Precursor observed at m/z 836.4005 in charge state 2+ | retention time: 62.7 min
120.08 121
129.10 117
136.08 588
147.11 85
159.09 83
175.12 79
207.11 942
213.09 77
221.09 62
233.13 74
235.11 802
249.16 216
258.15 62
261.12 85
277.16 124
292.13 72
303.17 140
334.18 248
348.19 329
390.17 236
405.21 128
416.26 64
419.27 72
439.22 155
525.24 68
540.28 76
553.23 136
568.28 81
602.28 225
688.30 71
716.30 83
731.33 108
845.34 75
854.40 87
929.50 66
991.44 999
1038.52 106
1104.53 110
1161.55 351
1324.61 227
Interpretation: AYLYGLPYEYYEK (firm)
Elemental formula: C83H110N14O23
Theoretical neutral mass: 1670.7868 Da
Bonds covered: 9 of 12
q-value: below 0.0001
Neutral mass: 1670.786 Da
Marked peaks: 147.11 y1, 439.22 y3, 602.28 y4, 731.33 y5, 991.44 y7, 1104.53 y8, 1161.55 y9, 1324.61 y10, 235.11 b2, 348.19 b3, 568.28 b5, 129.10 y1-H2O, 258.15 y2-H2O, 207.11 a2, 540.28 a5, 221.09 internal-YG, 233.13 internal-PY-CO, 249.16 internal-YL-CO, 261.12 internal-PY, 277.16 internal-YL, 334.18 internal-LYG, 390.17 internal-PYE, 553.23 internal-PYEY, 716.30 internal-PYEYY, 845.34 internal-PYEYYE, 136.08 imm. Y

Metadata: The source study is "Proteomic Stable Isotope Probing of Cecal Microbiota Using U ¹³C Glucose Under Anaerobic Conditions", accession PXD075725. Conditions of this sample: organism: mouse cecal microbiota; treatment: 100% U-13C glucose labelling; medium: deoxygenated M9 medium with 0.3 g/L sodium thioglycolate; setting: anaerobic incubation. Digestion enzyme: trypsin. Measured on Orbitrap Fusion Lumos (HCD).